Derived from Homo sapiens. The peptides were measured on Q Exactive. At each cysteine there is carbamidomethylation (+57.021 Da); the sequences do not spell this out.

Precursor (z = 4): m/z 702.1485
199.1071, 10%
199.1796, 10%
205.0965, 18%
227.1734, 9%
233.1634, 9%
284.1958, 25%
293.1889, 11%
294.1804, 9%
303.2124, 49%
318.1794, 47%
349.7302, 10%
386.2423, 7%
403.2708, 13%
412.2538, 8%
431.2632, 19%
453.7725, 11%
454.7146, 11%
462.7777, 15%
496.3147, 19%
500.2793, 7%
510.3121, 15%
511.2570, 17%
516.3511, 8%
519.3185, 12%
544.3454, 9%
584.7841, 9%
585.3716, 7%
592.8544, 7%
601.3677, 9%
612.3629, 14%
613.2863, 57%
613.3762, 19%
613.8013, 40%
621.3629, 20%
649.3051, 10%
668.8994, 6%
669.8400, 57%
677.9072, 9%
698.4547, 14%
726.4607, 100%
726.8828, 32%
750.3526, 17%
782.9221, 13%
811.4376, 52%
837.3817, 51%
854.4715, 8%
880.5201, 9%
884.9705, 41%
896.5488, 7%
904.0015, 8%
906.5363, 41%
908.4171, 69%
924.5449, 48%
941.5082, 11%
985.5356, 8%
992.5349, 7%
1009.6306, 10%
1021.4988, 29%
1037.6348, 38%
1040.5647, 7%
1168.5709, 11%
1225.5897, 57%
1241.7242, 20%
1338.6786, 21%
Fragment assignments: 303.2124 [y2+], 649.3051 [y5+], 750.3526 [y6+], 837.3817 [y7+], 908.4171 [y8+], 454.7146 [y8++], 1021.4988 [y9+], 511.2570 [y9++], 1168.5709 [y10+], 584.7841 [y10++], 1225.5897 [y11+], 1338.6786 [y12+], 669.8400 [y12++], 782.9221 [y14++], 811.4376 [y15++], 884.9705 [y16++], 941.5082 [y17++], 1040.5647 [y19++], 500.2793 [b4+], 726.4607 [b6+], 412.2538 [b7++], 924.5449 [b8+], 462.7777 [b8++], 1037.6348 [b9+], 519.3185 [b9++], 592.8544 [b10++], 1241.7242 [b11+], 621.3629 [b11++], 677.9072 [b12++], 906.5363 [b8-H2O+], 453.7725 [b8-H2O++], 510.3121 [b9-H2O++], 612.3629 [b11-H2O++], 668.8994 [b12-H2O++], 698.4547 [a6+], 896.5488 [a8+], 1009.6306 [a9+], 199.1071 [int PT], 199.1796 [int IL-CO], 205.0965 [int FG], 227.1734 [int IL], 284.1958 [int GLL], 318.1794 [int LFG], 431.2632 [int LFGL]
Best match: TLREILPTLFGLLLGFLASTCADKR (very high)
Modified residues: only the fixed ones
Elemental formula: C128H213N33O35S
Calculated monoisotopic mass: 2804.5623 Da
Precursor error: +0.9 ppm
From protein: Stalled ribosome sensor GCN1 (GCN1, Q92616)
Species: Homo sapiens